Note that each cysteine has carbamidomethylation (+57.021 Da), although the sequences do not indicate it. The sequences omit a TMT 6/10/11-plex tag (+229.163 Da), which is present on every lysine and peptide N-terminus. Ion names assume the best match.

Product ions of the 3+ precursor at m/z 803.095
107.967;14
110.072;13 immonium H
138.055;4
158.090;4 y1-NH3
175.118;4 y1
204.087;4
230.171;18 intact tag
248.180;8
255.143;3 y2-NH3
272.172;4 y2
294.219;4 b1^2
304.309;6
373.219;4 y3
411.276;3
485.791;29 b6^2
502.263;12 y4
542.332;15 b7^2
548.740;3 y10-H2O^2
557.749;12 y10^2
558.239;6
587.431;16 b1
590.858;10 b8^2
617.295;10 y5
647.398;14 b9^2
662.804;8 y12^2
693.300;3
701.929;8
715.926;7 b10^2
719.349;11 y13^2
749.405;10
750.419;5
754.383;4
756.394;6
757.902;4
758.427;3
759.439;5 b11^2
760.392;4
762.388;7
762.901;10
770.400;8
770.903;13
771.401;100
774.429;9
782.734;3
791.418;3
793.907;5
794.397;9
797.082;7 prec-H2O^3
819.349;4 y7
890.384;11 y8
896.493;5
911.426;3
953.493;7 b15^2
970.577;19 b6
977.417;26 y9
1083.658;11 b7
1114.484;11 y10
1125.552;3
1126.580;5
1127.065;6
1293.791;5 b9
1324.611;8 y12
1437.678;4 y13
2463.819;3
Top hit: KPGGGDLPLHSASDDETPR
Certainty: secure
PTMs: only the fixed ones
Monoisotopic mass: 2406.2545 Da
Share of listed intensity explained: 53%
Neutral mass: 2406.263 Da
Order taken from the database: P2-D6, S13-D14

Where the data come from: The sample analysed here came from Rattus norvegicus. Peptides were produced with trypsin as the protease. Spectra from Q Exactive HF, fragmentation method HCD.